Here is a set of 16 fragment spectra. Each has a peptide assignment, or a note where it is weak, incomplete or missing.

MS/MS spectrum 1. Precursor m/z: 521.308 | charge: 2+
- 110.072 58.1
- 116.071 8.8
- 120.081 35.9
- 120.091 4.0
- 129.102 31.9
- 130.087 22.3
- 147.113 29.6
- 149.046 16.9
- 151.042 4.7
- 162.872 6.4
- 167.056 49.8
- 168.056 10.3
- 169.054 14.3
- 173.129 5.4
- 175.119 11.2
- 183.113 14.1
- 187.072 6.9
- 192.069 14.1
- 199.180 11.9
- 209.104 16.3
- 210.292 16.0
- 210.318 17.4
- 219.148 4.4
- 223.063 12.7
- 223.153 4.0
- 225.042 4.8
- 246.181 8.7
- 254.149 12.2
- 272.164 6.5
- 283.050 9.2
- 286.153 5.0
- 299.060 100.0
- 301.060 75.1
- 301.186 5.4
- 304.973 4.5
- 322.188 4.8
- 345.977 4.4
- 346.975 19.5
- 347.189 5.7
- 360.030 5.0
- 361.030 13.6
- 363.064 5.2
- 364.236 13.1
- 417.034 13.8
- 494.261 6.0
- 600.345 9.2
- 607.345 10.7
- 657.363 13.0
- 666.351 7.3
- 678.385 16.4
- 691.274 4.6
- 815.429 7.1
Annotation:
y1 +K: 147.113
y3 +GE[+14.0157]: 347.189
y4 +F: 494.261
y5 +I: 607.345
y6 +A: 678.385
y7 +H: 815.429
b3 +LLH: 364.236
y1-H2O: 129.102
y1-NH3: 130.087
y2-H2O: 272.164
a2: 199.180
int. LHA: 322.188
immonium H: 110.072
immonium F: 120.081
Matches: {"LLHAIFGE[+14.0157]K": "high"}
PTMs: methylation on E8; Monoisotopic mass: 1040.6019 Da

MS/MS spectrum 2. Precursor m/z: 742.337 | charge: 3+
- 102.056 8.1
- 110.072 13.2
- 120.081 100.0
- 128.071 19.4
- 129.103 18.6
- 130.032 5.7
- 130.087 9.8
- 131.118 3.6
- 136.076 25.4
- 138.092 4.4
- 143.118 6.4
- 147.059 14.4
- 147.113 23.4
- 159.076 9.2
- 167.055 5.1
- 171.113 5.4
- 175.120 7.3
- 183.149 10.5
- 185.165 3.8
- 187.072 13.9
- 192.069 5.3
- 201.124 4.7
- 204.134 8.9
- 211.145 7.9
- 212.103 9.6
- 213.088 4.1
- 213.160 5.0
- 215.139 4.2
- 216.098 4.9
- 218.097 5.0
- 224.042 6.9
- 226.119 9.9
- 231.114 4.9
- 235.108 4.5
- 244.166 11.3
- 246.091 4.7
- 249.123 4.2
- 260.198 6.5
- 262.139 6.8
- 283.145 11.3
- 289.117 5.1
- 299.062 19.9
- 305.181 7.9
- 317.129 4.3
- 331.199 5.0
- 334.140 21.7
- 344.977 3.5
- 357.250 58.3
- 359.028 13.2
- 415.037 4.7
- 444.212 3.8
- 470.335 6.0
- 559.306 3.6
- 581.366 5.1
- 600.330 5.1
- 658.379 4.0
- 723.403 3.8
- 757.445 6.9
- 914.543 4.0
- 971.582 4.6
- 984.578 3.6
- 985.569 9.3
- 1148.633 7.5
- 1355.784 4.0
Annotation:
y1 +K: 147.113
y2 +G: 204.134
y3 +T: 305.181
y7: 723.403
b2 +AC[+71.0371]: 246.091
b3 +A: 317.129
y1-H2O: 129.103
y1-NH3: 130.087
a2: 218.097
immonium F: 120.081
immonium Y: 136.076
Matches: {"AC[+71.0371]AMDISAAC[+71.0371]AGFM[+15.9949]YGVVTGK with an M+1 precursor": "low", "AC[+71.0371]AM[+15.9949]DISAAC[+71.0371]AGFMYGVVTGK with an M+1 precursor": "very low"}
Positional isomers that this scan does not fully resolve.

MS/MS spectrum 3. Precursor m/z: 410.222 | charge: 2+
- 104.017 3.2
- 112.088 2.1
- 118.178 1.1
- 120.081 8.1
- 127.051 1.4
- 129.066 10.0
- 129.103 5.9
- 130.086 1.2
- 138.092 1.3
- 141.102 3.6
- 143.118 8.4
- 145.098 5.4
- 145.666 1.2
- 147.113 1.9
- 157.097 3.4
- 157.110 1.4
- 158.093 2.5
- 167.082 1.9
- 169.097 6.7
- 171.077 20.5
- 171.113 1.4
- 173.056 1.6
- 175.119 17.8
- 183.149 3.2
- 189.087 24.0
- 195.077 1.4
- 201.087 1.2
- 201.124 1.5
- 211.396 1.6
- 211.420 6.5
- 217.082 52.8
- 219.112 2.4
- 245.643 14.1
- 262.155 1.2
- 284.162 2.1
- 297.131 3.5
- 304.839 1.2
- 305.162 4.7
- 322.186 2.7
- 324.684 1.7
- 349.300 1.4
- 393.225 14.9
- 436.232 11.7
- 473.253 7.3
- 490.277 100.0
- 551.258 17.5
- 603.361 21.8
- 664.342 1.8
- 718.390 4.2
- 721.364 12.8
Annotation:
y1 +R: 175.119
y2 +F: 322.186
y3 +A: 393.225
y4 +P: 490.277
y4^2+: 245.643
y5 +L: 603.361
y6 +D: 718.390
b2 +TD: 217.082
y1-H2O: 157.110
y1-NH3: 158.093
y2-NH3: 305.162
y4-NH3: 473.253
a2: 189.087
int. PA-CO: 141.102
int. PA: 169.097
int. AF: 219.112
immonium R-NH3: 112.088
immonium F: 120.081
Matches: {"TDLPAFR": "very high"}
PTMs: none; Monoisotopic mass: 818.4287 Da

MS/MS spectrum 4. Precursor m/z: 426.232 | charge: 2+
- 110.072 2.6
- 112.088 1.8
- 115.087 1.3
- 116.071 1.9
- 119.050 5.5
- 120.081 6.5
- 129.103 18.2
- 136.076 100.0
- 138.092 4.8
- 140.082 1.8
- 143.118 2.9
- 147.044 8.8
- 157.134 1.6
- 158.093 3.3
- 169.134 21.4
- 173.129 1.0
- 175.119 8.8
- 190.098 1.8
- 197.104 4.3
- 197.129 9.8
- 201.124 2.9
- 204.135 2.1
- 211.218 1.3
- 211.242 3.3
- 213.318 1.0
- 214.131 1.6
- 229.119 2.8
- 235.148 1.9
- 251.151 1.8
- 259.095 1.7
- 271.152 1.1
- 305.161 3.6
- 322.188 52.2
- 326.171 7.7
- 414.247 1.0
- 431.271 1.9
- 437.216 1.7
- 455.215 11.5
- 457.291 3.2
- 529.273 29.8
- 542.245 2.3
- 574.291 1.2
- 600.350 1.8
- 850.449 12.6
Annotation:
y1 +R: 175.119
y2 +F: 322.188
y3 +D: 437.216
b2 +GR: 214.131
b4 +TV: 414.247
b5 +D: 529.273
y1-NH3: 158.093
y2-NH3: 305.161
b2-NH3: 197.104
p: 850.449
immonium R-NH3: 112.088
immonium F: 120.081
Matches: {"GRTVDFR with an M+1 precursor": "high"}
PTMs: none; Monoisotopic mass: 849.4457 Da

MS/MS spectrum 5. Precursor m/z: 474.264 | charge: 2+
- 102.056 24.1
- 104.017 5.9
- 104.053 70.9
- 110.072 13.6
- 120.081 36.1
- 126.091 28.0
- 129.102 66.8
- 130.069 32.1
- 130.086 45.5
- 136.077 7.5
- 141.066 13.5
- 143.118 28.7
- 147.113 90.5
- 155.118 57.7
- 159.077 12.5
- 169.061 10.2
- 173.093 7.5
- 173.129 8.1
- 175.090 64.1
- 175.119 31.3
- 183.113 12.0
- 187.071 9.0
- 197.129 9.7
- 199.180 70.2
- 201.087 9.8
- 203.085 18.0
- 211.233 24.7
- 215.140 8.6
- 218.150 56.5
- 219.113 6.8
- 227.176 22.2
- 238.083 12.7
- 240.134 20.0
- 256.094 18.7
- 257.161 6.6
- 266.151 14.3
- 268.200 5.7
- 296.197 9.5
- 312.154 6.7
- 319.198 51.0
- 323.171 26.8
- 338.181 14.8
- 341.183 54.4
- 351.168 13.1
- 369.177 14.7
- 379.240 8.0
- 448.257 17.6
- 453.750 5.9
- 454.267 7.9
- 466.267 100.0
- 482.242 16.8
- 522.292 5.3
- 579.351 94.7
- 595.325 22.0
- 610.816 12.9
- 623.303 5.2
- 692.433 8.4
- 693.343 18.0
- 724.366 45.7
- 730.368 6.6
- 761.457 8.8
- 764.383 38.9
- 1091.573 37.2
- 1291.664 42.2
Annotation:
y1 +K: 147.113
y2 +A: 218.150
y3 +T: 319.198
y4 +F: 466.267
y5 +I: 579.351
y6 +L: 692.433
y7 +S[-18.0106]: 761.457
b2 +GE: 187.071
b3 +S[-18.0106]: 256.094
b4 +L: 369.177
y1-H2O: 129.102
y1-NH3: 130.086
y4-H2O: 448.257
b2-H2O: 169.061
b3-H2O: 238.083
b4-H2O: 351.168
a2: 159.077
a4: 341.183
int. S[-18.0106]LI: 296.197
int. ES[-18.0106]L: 312.154
immonium E: 102.056
immonium F: 120.081
Matches: {"GES[-18.0106]LIFTAK": "high"}
PTMs: dehydration on S3; Monoisotopic mass: 946.5124 Da

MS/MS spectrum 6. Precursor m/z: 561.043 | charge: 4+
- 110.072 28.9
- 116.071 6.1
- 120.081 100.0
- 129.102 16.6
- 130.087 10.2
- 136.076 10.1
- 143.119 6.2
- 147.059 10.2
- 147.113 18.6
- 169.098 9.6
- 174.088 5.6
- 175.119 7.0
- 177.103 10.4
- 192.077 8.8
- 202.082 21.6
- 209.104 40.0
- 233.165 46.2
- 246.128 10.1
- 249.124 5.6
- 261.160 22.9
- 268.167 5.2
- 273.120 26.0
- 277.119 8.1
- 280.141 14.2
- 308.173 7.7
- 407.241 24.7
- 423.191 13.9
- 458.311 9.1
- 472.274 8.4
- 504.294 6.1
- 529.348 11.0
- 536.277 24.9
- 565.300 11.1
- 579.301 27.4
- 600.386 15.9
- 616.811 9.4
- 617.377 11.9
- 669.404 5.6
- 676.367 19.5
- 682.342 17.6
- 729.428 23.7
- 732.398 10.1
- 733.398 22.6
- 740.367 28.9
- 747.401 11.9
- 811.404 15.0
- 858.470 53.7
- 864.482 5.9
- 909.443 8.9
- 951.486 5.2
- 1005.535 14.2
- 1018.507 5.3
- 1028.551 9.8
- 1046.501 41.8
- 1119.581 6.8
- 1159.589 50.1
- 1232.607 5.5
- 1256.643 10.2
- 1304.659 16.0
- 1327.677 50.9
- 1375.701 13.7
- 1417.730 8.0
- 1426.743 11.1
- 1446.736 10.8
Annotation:
y1 +K: 147.113
y6: 682.342
b9: 1028.551
b10^2+ +E: 579.301
b11 +F: 1304.659
b12 +A: 1375.701
b13 +A: 1446.736
y1-H2O: 129.102
y1-NH3: 130.087
immonium F: 120.081
immonium Y: 136.076
Matches: {"RRGESLSIEEFAALSN[+0.9840]GLYK": "moderate"}

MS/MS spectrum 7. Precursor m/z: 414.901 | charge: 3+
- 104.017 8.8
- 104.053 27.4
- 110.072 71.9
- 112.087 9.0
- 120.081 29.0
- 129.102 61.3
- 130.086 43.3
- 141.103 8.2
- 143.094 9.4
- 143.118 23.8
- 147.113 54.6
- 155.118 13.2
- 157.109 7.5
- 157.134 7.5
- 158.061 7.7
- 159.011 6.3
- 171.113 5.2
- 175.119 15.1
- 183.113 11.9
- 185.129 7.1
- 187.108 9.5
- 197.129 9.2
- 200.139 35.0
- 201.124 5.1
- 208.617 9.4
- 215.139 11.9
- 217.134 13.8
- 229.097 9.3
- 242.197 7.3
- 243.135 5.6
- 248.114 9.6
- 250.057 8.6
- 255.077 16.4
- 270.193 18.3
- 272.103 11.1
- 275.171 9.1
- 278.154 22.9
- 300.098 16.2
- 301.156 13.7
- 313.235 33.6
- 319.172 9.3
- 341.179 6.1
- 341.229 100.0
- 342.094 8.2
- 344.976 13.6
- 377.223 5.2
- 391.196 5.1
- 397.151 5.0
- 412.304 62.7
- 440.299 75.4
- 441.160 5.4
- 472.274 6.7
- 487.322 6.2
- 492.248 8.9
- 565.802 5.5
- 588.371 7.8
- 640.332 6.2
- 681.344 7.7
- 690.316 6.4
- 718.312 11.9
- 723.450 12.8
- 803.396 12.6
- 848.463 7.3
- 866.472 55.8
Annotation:
y1 +K: 147.113
y2 +M: 278.154
y3 +V: 377.223
y4 +D: 492.248
y6 +S[-18.0106]E: 690.316
y7 +L: 803.396
b2 +RL: 270.193
b3 +A: 341.229
b4 +V: 440.299
b8: 866.472
y1-H2O: 129.102
y1-NH3: 130.086
b8-H2O: 848.463
a2: 242.197
a3: 313.235
a4: 412.304
int. AV-CO: 143.118
int. LS[-18.0106]-CO: 155.118
int. LA-CO: 157.134
int. AV: 171.113
int. LS[-18.0106]: 183.113
int. LA: 185.129
immonium M: 104.053
immonium R-NH3: 112.087
Matches: {"RLAVLS[-18.0106]EDVMK": "low", "RLAVLSE[-18.0106]DVMK": "very low", "RLAVLSED[-18.0106]VMK": "very low"}
Positional isomers that this scan does not fully resolve.

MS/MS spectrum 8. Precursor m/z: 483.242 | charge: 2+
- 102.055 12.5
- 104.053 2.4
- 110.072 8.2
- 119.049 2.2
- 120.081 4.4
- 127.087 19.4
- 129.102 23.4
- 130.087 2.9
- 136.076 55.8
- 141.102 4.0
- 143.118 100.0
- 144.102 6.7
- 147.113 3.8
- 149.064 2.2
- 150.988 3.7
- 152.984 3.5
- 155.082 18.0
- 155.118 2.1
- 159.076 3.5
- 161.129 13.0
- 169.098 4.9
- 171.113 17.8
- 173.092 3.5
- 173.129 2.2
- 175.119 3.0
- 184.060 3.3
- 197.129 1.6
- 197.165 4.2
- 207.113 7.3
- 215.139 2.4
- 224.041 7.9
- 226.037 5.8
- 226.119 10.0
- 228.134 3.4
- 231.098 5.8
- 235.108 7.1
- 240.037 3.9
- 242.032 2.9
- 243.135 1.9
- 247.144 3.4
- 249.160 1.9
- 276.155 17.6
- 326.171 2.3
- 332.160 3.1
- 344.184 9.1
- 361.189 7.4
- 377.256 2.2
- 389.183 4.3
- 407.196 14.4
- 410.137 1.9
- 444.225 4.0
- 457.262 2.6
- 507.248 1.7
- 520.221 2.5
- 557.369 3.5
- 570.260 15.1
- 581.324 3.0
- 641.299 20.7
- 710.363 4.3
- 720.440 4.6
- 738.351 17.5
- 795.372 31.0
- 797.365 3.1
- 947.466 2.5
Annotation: none made
Matches: unassigned

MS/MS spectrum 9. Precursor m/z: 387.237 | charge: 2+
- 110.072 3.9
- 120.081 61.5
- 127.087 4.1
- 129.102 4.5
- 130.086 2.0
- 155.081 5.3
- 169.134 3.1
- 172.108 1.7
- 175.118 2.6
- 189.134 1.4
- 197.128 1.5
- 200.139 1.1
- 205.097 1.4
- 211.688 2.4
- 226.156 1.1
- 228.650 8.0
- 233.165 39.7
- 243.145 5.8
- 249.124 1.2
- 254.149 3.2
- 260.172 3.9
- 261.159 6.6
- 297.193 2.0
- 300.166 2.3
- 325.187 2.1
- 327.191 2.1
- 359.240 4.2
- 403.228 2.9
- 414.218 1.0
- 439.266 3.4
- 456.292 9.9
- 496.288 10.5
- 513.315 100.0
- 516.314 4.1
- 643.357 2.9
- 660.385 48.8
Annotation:
y1 +R[+14.0157]: 189.134
y2 +A: 260.172
y3 +V: 359.240
y4 +P: 456.292
y4^2+: 228.650
y5 +G: 513.315
y6 +F: 660.385
b2 +IF: 261.159
y1-NH3: 172.108
y4-NH3: 439.266
y6-NH3: 643.357
b5-H2O: 496.288
a2: 233.165
int. GP-CO: 127.087
int. GP: 155.081
int. PV-CO: 169.134
int. PV: 197.128
int. FG: 205.097
int. GPV: 254.149
int. GPVA: 325.187
immonium F: 120.081
Matches: {"IFGPVAR[+14.0157]": "high"}
PTMs: methylation on R7; Monoisotopic mass: 772.4596 Da

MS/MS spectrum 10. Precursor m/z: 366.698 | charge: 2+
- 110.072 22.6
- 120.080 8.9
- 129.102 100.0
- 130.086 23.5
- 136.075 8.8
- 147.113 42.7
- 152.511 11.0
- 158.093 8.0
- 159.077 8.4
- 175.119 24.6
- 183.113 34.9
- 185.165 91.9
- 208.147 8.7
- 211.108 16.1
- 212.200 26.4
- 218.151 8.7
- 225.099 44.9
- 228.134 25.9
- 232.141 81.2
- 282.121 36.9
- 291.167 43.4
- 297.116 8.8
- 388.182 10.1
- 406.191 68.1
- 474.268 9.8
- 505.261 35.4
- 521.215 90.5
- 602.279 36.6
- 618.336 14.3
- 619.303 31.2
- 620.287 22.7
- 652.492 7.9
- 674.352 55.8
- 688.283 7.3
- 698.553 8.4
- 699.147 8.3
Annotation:
y1 +K: 147.113
y3 +GS: 291.167
y4 +N[+0.9840]: 406.191
y5 +V: 505.261
y6 +N: 619.303
b2 +LN: 228.134
y1-H2O: 129.102
y1-NH3: 130.086
y4-H2O: 388.182
y6-NH3: 602.279
b2-NH3: 211.108
Matches: {"LNVN[+0.9840]GSK": "very high"}
PTMs: deamidation on N4; Monoisotopic mass: 731.3814 Da

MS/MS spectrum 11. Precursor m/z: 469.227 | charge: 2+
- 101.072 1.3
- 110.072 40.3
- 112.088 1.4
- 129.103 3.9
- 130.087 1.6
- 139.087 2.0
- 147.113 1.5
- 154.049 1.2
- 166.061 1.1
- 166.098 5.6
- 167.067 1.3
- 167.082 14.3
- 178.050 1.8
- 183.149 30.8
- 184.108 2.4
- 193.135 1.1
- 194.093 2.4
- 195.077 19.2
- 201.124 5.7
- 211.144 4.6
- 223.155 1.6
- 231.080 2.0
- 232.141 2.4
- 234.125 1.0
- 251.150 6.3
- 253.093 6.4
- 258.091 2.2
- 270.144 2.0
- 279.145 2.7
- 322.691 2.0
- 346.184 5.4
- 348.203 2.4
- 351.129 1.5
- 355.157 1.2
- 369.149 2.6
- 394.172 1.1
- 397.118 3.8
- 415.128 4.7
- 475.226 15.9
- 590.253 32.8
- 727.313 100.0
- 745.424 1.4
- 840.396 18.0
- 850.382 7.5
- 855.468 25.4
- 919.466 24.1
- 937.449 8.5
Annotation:
y2 +GR: 232.141
y3 +N: 346.184
y4 +E: 475.226
y5 +D: 590.253
y6 +H: 727.313
y7 +L: 840.396
b2 +PL: 211.144
b3 +H: 348.203
y6-H2O^2+: 355.157
b2-H2O: 193.135
a2: 183.149
p: 937.449
int. LH-CO: 223.155
int. LH: 251.150
int. HD: 253.093
immonium H: 110.072
immonium R-NH3: 112.088
Matches: {"PLHDENGR": "very high"}
PTMs: none; Monoisotopic mass: 936.4413 Da

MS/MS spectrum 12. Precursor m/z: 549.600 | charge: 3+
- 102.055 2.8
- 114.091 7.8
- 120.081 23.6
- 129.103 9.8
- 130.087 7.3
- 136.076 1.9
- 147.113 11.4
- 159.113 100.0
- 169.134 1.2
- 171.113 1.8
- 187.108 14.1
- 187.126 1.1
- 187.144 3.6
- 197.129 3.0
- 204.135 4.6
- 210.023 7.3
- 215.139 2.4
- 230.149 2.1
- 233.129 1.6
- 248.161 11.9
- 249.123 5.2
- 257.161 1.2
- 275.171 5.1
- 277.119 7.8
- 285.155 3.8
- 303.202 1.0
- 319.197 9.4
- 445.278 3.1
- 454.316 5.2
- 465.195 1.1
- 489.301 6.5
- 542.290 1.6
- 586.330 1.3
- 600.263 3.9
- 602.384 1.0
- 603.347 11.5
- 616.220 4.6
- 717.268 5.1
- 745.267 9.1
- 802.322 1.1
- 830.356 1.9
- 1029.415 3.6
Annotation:
y1 +K: 147.113
y2 +T: 248.161
y3 +A: 319.197
y5 +GL: 489.301
y6 +N: 603.347
b2 +SV: 187.108
b5 +FE[+23.9581]I: 600.263
b7 +SD: 802.322
y1-H2O: 129.103
y1-NH3: 130.087
y2-H2O: 230.149
a2: 159.113
int. GL: 171.113
int. ING: 285.155
immonium E: 102.055
immonium F: 120.081
Matches: {"SVFEISDEINGLATK and an aluminium ion in place of three protons (+23.958 Da), position not fixed by the fragments": "high"}

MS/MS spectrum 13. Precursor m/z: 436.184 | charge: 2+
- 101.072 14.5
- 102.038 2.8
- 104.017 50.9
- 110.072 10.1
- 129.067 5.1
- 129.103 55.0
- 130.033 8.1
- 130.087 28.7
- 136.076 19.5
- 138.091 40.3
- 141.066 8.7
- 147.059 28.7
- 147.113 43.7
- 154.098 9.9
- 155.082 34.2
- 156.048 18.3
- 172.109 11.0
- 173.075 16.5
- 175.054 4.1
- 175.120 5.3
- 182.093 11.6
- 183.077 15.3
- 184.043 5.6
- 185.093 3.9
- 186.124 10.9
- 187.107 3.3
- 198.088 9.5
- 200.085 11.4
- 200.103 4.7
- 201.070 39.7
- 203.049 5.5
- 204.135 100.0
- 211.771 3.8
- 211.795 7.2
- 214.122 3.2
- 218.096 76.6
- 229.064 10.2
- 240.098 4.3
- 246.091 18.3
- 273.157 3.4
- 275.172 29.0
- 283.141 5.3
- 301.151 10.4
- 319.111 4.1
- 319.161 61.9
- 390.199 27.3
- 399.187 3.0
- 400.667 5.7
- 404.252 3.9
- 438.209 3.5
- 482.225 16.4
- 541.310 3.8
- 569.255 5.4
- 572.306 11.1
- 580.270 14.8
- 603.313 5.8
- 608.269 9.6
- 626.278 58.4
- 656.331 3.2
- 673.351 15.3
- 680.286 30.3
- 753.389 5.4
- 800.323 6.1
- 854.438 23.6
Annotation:
y1 +K: 147.113
y2 +G: 204.135
y3 +N[+0.9840]: 319.161
y4 +Y: 482.225
y5 +S: 569.255
y6 +G: 626.278
y7 +C[+71.0371]: 800.323
y7^2+: 400.667
b2 +AC[+71.0371]: 246.091
y1-H2O: 129.103
y1-NH3: 130.087
y2-H2O: 186.124
y2-NH3: 187.107
y3-H2O: 301.151
y6-H2O: 608.269
a2: 218.096
immonium Y: 136.076
Matches: {"AC[+71.0371]GSYN[+0.9840]GK": "high"}

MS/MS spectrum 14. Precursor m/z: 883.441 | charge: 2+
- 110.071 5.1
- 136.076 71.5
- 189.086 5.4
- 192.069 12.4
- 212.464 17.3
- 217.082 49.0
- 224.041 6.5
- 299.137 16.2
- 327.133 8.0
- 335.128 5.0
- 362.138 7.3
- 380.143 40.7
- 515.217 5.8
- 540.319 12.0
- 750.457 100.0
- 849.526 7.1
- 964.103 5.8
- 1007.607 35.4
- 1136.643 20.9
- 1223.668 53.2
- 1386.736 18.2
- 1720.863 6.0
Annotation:
y4: 540.319
y6 +PL: 750.457
y7 +V: 849.526
y9 +GT: 1007.607
y10 +E: 1136.643
y11 +S: 1223.668
y12 +Y: 1386.736
b2 +SE: 217.082
b3 +Y: 380.143
b3-H2O: 362.138
a2: 189.086
int. YY-CO: 299.137
int. YY: 327.133
immonium H: 110.071
immonium Y: 136.076
Matches: {"SEYYSEGTVPLHTLR[+14.0157]": "high"}
PTMs: methylation on R15; Monoisotopic mass: 1764.8683 Da

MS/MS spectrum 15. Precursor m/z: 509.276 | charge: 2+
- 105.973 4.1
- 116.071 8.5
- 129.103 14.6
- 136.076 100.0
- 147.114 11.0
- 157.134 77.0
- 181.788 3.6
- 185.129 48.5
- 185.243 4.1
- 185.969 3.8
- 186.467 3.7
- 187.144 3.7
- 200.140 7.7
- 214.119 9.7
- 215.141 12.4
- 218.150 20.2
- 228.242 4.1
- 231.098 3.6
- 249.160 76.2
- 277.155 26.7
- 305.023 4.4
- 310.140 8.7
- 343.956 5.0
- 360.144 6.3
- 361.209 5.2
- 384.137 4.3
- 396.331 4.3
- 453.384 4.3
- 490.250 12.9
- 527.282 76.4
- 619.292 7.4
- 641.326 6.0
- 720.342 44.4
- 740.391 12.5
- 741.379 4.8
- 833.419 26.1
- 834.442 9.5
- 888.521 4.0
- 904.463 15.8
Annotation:
y1 +K: 147.114
y2 +A: 218.150
y3 +E[+14.0157]: 361.209
y4 +E: 490.250
y5 +E: 619.292
y6 +T: 720.342
y7 +I: 833.419
y8 +A: 904.463
b2 +LA: 185.129
y1-H2O: 129.103
y2-H2O: 200.140
a2: 157.134
Matches: {"LAITEEE[+14.0157]AK": "high"}
PTMs: methylation on E7; Monoisotopic mass: 1016.5390 Da

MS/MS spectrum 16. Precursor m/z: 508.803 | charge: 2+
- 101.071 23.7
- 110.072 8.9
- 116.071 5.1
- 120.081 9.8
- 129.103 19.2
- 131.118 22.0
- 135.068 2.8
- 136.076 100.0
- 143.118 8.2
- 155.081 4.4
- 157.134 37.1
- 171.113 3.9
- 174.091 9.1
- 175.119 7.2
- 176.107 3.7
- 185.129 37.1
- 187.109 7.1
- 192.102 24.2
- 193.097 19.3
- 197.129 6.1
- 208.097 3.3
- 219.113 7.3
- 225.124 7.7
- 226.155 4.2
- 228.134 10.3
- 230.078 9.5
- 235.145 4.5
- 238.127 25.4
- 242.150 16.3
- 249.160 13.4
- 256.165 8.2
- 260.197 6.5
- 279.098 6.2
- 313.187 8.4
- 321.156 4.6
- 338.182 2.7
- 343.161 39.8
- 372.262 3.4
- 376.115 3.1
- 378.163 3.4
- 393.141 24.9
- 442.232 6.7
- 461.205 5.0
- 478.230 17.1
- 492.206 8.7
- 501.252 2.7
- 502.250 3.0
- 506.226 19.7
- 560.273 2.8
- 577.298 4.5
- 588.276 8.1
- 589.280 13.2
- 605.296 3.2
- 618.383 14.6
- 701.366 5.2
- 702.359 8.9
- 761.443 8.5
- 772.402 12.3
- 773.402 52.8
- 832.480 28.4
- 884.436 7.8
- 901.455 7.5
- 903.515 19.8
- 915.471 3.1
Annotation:
y2 +IK: 260.197
y6: 618.383
y7 +E[+14.0157]: 761.443
y8 +A: 832.480
y9 +A: 903.515
b2 +IA: 185.129
b3 +A: 256.165
y1-H2O: 129.103
a2: 157.134
Matches: {"IAAE[+14.0157]GSTLIK": "high"}
PTMs: methylation on E4; Monoisotopic mass: 1015.5914 Da

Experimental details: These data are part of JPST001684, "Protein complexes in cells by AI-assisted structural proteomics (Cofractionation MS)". Species: Bacillus subtilis subsp. subtilis str. 168. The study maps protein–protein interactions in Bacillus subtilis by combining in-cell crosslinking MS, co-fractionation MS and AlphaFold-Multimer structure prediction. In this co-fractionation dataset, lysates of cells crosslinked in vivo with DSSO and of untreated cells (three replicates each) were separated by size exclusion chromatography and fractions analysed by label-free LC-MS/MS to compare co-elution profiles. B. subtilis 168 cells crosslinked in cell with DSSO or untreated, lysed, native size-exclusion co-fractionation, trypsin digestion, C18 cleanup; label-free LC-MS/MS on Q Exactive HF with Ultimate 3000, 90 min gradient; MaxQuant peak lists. Digestion protease: trypsin.